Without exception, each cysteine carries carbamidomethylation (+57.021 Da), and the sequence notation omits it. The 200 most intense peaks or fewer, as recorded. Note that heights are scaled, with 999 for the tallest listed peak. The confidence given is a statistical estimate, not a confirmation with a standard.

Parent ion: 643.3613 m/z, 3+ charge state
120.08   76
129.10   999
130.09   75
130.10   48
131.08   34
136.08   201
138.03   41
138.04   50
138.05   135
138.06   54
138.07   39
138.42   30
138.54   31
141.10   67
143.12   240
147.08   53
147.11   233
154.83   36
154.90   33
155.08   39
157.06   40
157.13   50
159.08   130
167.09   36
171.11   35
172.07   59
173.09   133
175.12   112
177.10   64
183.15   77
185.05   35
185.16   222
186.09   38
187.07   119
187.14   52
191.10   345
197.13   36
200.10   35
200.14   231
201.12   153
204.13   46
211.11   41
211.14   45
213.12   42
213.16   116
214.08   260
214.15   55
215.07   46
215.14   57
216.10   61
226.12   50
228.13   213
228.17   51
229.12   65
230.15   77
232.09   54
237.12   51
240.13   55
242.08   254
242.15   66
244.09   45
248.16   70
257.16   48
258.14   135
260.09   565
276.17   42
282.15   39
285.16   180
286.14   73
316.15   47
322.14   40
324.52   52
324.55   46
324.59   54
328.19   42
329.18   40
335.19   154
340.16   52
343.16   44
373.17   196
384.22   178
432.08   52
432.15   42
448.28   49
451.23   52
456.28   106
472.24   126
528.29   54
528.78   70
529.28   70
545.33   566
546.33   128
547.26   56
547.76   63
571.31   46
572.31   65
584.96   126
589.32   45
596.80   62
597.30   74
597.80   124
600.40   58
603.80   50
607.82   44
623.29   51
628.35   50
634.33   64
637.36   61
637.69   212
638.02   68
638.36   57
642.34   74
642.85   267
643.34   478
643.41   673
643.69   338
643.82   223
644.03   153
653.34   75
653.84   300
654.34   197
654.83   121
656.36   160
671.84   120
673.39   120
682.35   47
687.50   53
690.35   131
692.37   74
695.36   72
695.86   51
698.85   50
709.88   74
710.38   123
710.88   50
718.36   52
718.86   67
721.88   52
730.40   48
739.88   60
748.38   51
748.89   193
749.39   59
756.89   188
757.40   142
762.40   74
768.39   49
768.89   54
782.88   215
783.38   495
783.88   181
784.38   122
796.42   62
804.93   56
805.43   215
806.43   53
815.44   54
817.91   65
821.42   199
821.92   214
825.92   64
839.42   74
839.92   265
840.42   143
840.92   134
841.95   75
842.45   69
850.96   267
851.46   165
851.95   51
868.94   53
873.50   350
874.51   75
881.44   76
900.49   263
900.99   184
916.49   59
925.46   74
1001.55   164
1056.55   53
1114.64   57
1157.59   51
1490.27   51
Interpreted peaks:
147.11 y1
248.16 y2
335.19 y3
448.28 y4
545.33 y5
673.39 y6
873.50 y8
1001.55 y9
1114.64 y10
850.96 y15++
900.49 y16++
228.17 b2
456.28 b4
571.31 b5
528.29 b9++
628.35 b11++
692.37 b12++
129.10 y1-H2O
130.09 y1-NH3
230.15 y2-H2O
656.36 y6-NH3
841.95 y15-H2O++
211.14 b2-NH3
796.42 b7-H2O
637.36 precursor-H2O+++
637.69 precursor-NH3+++
328.19 VEV internal
329.18 LQS internal
472.24 EVDK internal
130.10 y1-H2O iso1
546.33 y5 iso1
638.02 precursor-NH3+++ iso1
638.36 precursor-NH3+++ iso2
842.45 y15-H2O++ iso1
851.46 y15++ iso1
851.95 y15++ iso2
874.51 y8 iso1
900.99 y16++ iso1
Peptide: KVEVDKDLQSLQPLSTK
Conf.: very high
Chemical formula: C84H146N22O29 | Calculated monoisotopic mass: 1927.0626 Da | Precursor error: -0.3 ppm | Bond coverage: 13 of 16 | Neutral mass: 1927.062 Da | Stretches of unproven order: E3-V4, K6-D7, S10-L11

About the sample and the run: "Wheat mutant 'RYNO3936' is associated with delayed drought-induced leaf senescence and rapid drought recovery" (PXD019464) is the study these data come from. Taxonomy: Triticum aestivum. Protease used: trypsin. Run on Orbitrap Fusion.